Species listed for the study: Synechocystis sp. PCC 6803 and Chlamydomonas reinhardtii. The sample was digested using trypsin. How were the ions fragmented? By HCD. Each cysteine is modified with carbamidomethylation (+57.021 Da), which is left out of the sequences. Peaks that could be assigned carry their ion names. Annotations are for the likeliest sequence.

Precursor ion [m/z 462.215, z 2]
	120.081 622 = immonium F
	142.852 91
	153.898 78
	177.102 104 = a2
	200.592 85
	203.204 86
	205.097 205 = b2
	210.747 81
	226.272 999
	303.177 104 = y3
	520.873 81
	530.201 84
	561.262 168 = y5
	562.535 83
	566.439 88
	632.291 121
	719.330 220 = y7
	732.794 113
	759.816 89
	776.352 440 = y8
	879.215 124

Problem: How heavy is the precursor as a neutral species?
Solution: First m/z − 1.00728, then × 2: 922.415 Da.

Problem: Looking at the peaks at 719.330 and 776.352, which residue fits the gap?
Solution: The gap is 57.022, which matches glycine (G), residue mass 57.021.

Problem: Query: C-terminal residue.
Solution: Arginine (R)

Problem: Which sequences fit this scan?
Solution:
#1 FGSAEEAGR (confidence 0.99)

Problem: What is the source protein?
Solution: RRM domain-containing protein (CHLRE_12g549100v5, A0A2K3D6A2, Chlamydomonas reinhardtii), residues 354 to 362.

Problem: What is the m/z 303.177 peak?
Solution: m/z 303.177, ion y3, the last 3 residues (AGR), charge 1+.